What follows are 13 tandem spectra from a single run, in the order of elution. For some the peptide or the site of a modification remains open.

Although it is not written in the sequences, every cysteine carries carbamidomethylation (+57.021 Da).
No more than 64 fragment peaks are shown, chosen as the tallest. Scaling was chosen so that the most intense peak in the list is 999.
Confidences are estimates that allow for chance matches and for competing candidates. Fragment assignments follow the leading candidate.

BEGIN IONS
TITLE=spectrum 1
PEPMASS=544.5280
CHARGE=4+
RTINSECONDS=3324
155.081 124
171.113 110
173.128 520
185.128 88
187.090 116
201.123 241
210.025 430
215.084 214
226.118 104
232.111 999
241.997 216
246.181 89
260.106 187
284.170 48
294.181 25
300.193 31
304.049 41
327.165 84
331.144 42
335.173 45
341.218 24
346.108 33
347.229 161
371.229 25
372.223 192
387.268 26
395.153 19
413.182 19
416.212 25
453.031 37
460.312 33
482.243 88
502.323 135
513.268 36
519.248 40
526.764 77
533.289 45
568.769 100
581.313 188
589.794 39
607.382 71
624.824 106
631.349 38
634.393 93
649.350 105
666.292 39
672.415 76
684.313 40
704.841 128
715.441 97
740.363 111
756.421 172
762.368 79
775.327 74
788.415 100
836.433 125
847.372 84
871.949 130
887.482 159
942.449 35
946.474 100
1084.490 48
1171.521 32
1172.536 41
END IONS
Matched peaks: a2 232.111 | y2 246.181 | b2 260.106 | b3 331.144 | y3 347.229 | y4 460.312 | y5 607.382 | y11^2+ 649.350 | y13^2+ 756.421 | y14^2+ 836.433 | y15^2+ 871.949
Hits:
  CVATACTIQRPDGHFITVK selected as M+1, high, 99%

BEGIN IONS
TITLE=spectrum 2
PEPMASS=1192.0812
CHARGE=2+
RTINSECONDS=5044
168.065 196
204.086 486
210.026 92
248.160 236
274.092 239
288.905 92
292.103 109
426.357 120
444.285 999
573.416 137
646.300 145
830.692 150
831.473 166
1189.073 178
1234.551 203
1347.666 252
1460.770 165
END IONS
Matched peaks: y2 248.160 | y4 444.285 | b6 646.300 | y8 831.473 | y11 1234.551 | y12 1347.666 | y13 1460.770
Hits:
  DLKSSDFELLCQDGTTQPVTK selected as M+1, fairly high, 90%

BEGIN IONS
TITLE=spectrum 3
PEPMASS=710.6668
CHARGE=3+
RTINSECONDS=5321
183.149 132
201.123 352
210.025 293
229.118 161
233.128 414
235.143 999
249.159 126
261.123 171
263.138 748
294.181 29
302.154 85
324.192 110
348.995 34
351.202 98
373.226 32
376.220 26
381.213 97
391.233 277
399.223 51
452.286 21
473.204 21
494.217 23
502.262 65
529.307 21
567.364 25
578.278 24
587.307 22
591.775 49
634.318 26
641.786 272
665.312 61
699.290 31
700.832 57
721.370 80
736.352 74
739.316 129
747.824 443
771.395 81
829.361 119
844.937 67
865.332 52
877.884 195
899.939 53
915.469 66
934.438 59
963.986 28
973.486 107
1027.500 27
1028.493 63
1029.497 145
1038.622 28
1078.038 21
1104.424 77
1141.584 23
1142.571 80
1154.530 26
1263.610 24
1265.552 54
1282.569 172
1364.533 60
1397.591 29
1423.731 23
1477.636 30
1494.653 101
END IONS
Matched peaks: internal-PY-CO 233.128 | a2 235.143 | internal-PY 261.123 | b2 263.138 | y2 294.181 | b3 376.220 | y3 391.233 | internal-PYPD 473.204 | y4-H2O 502.262 | y5 634.318 | y11^2+ 641.786 | y13-NH3^2+ 739.316 | y13^2+ 747.824 | y14^2+ 829.361 | y15^2+ 877.884 | y11-NH3 1265.552 | y11 1282.569 | y12 1397.591 | y13 1494.653
Hits:
  YVIPYPDGPTDQQNEPFK and a sodium ion in place of a proton (+21.982 Da), position not fixed by the fragments, fairly high, 90%

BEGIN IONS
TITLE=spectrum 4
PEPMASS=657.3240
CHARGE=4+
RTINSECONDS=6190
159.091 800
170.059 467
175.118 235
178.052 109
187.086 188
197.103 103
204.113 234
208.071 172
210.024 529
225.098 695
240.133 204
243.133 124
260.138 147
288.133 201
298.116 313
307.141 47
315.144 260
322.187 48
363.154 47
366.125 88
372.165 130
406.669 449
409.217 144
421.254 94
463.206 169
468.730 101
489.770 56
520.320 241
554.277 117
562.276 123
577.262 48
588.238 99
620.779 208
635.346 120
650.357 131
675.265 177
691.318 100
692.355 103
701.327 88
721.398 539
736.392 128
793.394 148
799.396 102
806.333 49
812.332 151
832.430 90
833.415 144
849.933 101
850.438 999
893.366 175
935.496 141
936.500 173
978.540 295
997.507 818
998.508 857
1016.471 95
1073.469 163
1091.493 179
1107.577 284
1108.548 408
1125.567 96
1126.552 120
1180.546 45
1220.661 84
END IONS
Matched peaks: y1 175.118 | a2 197.103 | b2 225.098 | internal-LE 243.133 | internal-SDY 366.125 | b3 372.165 | b7^2+ 406.669 | y3 409.217 | b8^2+ 463.206 | y8^2+ 489.770 | b11^2+ 620.779 | y5 650.357 | b6 675.265 | y11^2+ 692.355 | b18^3+ 701.327 | y6 721.398 | y13^2+ 793.394 | b7 812.332 | y7-H2O 832.430 | y7-NH3 833.415 | y14^2+ 849.933 | y7 850.438 | y8 978.540 | y9 1107.577 | y19^2+ 1126.552 | y10 1220.661
Hits:
  SHFSSEHLLSDYLEKEAQLFSR selected as M+3, high, 99%

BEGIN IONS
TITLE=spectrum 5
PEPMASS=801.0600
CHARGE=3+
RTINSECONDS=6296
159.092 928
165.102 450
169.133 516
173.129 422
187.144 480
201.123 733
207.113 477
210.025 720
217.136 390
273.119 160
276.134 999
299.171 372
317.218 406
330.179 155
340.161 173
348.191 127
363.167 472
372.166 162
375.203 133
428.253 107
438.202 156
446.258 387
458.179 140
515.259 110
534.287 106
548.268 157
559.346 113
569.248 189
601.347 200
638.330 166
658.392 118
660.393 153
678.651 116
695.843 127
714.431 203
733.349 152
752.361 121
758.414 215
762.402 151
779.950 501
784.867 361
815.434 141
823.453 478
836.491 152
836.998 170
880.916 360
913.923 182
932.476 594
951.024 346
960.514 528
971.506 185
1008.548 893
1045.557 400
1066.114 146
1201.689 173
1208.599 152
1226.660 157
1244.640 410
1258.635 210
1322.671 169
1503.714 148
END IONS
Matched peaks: immonium W 159.092 | a2 173.129 | b2 201.123 | internal-QVA 299.171 | y3 317.218 | b3-H2O 330.179 | b3 348.191 | internal-SFQ 363.167 | internal-AWN 372.166 | internal-FQV 375.203 | y4-H2O 428.253 | y4 446.258 | internal-HYTI 515.259 | y5 559.346 | y6 660.393 | y7 823.453 | y8 960.514 | y10 1208.599 | y11-CH4SO 1258.635
Hits:
  LSFQVAWNMNTM(+15.99)HYTIEGLK selected as M+2, medium, 70%
  LSFQVAWNM(+15.99)NTMHYTIEGLK selected as M+2, very low, 15%
The doubt is over which residue is modified.

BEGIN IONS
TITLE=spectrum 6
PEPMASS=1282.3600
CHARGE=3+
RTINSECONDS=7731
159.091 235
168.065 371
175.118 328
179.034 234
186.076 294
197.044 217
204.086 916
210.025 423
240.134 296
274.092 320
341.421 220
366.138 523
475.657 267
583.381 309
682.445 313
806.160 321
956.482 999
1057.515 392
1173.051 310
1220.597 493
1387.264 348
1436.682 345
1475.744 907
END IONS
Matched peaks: y1 175.118 | b5 583.381 | b6 682.445 | y8 956.482 | y9 1057.515 | y10 1220.597
Hits:
  LLEKVVLVSFQSGYIFIQTDKTIYTPASTVYYR selected as M+2, low, 55%

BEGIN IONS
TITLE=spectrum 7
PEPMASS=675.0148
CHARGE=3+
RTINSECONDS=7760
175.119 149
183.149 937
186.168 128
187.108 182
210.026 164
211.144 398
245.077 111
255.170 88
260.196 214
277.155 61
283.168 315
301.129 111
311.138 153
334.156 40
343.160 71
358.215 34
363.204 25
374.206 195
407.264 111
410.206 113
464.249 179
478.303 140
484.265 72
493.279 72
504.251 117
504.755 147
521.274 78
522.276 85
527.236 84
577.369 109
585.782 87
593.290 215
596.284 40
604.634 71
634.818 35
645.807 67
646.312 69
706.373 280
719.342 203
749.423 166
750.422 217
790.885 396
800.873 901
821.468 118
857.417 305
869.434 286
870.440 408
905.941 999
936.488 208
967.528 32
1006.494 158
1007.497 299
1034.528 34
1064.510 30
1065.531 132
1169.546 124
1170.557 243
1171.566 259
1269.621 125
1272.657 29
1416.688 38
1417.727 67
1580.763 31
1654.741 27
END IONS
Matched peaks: nothing assigned
Hits: no reliable match

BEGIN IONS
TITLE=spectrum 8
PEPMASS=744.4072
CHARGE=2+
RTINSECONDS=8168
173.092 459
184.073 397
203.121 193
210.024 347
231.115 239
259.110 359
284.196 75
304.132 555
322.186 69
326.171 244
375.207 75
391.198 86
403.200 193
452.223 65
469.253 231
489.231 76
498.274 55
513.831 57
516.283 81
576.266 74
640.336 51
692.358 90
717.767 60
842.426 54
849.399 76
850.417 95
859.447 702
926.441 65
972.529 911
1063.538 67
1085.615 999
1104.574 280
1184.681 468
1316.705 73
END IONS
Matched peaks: b2 173.092 | internal-MV-CO 203.121 | internal-MV 231.115 | b3 304.132 | y2 322.186 | a4 375.207 | internal-INY 391.198 | b4 403.200 | y3-NH3 452.223 | y3 469.253 | b5-H2O 498.274 | b5 516.283 | y6-NH3 842.426 | y6 859.447 | y7 972.529 | y8 1085.615 | y9 1184.681
Hits:
  TAMVLINYIFFR, high, 99%

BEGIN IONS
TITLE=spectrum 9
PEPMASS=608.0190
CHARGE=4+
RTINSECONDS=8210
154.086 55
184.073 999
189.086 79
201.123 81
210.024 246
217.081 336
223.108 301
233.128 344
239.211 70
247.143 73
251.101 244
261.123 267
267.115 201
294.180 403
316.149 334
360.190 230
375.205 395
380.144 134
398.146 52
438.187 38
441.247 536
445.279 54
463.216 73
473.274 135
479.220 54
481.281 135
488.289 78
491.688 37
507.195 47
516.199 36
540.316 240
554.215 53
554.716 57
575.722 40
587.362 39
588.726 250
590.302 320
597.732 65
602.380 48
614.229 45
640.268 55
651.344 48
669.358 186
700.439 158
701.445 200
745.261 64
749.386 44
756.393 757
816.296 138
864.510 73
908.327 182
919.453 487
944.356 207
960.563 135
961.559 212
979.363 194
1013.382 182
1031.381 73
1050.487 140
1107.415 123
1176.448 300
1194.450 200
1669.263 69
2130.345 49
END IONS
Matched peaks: internal-SE-CO 189.086 | internal-SL 201.123 | internal-SE 217.081 | a2 223.108 | internal-VF 247.143 | b2 251.101 | y2 294.180 | internal-SEV 316.149 | b3 380.144 | internal-MEH 398.146 | y3 441.247 | internal-SEVF 463.216 | y4 540.316 | b9^2+ 554.215 | b9^2+ iso1 554.716 | b10-H2O^2+ 588.726 | b10^2+ 597.732 | y5-H2O 651.344 | y5 669.358 | y6 756.393 | b7 908.327 | y7 919.453 | b8 979.363 | y8 1050.487 | b9 1107.415 | b10-H2O 1176.448 | b10 1194.450
Hits:
  YSEMEHMAQSLAMYSEVFFK selected as M+1, high, 99%

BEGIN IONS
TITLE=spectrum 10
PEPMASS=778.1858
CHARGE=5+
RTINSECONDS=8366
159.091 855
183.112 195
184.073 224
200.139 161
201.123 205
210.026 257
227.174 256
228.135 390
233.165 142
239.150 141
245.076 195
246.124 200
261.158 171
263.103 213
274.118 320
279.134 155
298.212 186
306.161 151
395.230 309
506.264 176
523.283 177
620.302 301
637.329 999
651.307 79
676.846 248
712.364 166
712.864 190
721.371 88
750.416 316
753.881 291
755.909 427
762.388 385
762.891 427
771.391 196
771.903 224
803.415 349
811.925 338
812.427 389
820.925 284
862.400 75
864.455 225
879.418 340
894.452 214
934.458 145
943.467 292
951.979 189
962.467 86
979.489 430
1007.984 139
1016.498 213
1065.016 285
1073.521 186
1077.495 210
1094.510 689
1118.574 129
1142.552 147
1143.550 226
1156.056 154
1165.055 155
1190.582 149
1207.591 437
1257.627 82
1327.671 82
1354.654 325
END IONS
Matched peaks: immonium W 159.091 | internal-TV-H2O 183.112 | internal-NL-CO 200.139 | internal-TV 201.123 | internal-NL 228.135 | internal-FL-CO 233.165 | b2-H2O 239.150 | internal-DE 245.076 | internal-SW-CO 246.124 | internal-FL 261.158 | internal-FD 263.103 | internal-SW 274.118 | y3 395.230 | y4-NH3 506.264 | y4 523.283 | y5-NH3 620.302 | y5 637.329 | b11-NH3^2+ 676.846 | b12-NH3^2+ 712.364 | b12-NH3^2+ iso1 712.864 | y6 750.416 | b13-H2O^2+ 762.388 | b13-NH3^2+ 762.891 | b13^2+ 771.391 | b14-H2O^2+ 811.925 | b14-NH3^2+ 812.427 | b14^2+ 820.925 | y7 864.455 | b15^2+ 894.452 | b16-NH3^2+ 943.467 | b16^2+ 951.979 | y8-NH3 962.467 | y8 979.489 | b17-NH3^2+ 1007.984 | b17^2+ 1016.498 | b18-NH3^2+ 1065.016 | b18^2+ 1073.521 | y9-NH3 1077.495 | y9 1094.510 | b20-NH3^2+ 1165.055 | y10-NH3 1190.582 | y10 1207.591 | b21-H2O^2+ 1257.627 | y11 1354.654
Hits:
  QKNVNKEFHMLATVFDENLSWFLDDNINQFTK selected as M+1, fairly high, 90%

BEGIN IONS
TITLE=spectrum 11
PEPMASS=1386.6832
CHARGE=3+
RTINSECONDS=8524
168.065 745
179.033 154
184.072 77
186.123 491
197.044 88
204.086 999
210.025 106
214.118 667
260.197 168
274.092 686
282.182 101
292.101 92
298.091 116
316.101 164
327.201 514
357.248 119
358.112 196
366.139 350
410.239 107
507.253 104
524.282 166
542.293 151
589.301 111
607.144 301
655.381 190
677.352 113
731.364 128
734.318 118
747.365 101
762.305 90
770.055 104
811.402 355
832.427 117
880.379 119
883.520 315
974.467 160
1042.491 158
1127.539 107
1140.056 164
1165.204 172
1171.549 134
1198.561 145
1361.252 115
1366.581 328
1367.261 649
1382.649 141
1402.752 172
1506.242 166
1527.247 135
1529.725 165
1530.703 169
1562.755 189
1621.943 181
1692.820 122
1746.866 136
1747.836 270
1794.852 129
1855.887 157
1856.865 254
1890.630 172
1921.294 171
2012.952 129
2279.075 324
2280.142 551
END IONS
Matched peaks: a2 186.123 | b2 214.118 | b3 327.201 | b4-H2O 410.239 | b5-H2O 524.282 | b5 542.293 | internal-PSTGVF 589.301 | b6 655.381 | y8 811.402 | y9 974.467 | y20^2+ 1140.056 | y12 1382.649 | y13 1529.725 | y35-H2O^2+ 1855.887 | y38-NH3^2+ 2012.952 | y20 2279.075
Hits:
  NVITNIGSAYNPSTGVFAAPVAGVYYFNFFYHAGGNEVK selected as M+2, low, 45%
  NVITNIGSAYN(+0.98)PSTGVFAAPVAGVYYFNFFYHAGGNEVK selected as M+1, very low, 10%
Deamidation and a 13C precursor both add about 1 Da.

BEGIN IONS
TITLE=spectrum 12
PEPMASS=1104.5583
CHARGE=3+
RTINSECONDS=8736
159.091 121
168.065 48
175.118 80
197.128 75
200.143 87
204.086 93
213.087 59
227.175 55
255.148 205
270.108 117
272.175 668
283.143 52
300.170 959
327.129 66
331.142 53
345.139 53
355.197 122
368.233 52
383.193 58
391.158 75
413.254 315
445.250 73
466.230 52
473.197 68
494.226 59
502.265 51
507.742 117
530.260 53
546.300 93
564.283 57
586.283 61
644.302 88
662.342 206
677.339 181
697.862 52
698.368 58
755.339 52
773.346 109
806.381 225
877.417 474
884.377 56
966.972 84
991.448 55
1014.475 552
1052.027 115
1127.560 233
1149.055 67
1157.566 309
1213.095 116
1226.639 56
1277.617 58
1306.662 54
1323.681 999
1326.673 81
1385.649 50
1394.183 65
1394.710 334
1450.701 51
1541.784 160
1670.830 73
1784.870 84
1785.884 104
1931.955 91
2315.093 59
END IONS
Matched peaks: immonium W 159.091 | y1 175.118 | internal-PV 197.128 | internal-PD 213.087 | internal-LI 227.175 | internal-PDG 270.108 | a2 272.175 | b2 300.170 | internal-PDGI 383.193 | internal-FNE 391.158 | b3 413.254 | y4 445.250 | y9^2+ 507.742 | internal-PDGIF 530.260 | y5 546.300 | y10^2+ 564.283 | internal-PDGIFN 644.302 | y12^2+ 662.342 | y6 677.339 | y13^2+ 697.862 | y13^2+ iso1 698.368 | y7 806.381 | y8 877.417 | y9 1014.475 | y10 1127.560 | y21-NH3^2+ 1149.055 | y21^2+ 1157.566 | y12-NH3 1306.662 | y12 1323.681 | y13 1394.710 | y14 1541.784 | y15 1670.830 | y16 1784.870 | y16 iso1 1785.884 | y17 1931.955
Hits:
  WLILNTQQPDGIFNEFAPVIHAEMTGNVR selected as M+1, low, 45%
  WLILN(+0.98)TQQPDGIFNEFAPVIHAEMTGNVR, very low, 25%
  WLILNTQ(+0.98)QPDGIFNEFAPVIHAEMTGNVR, very low, 5%
  WLILNTQQ(+0.98)PDGIFNEFAPVIHAEMTGNVR, very low, 5%

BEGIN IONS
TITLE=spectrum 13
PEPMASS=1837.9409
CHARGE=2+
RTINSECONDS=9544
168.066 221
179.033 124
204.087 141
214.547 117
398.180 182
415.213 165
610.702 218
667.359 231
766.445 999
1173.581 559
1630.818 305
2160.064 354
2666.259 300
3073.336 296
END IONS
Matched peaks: internal-PWN 398.180 | b6 667.359 | y6 766.445 | y9 1173.581 | y13 1630.818 | y18 2160.064 | y22 2666.259
Hits:
  LPWNVGLLNYETIAEETVSKEIYEDTYTLLR selected as M+2, low, 55%

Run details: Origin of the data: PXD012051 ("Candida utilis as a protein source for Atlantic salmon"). Origin (species): Salmo salar. Sample details: material: blood plasma. The digesting enzyme was trypsin. Mass spectrometer used: Q Exactive.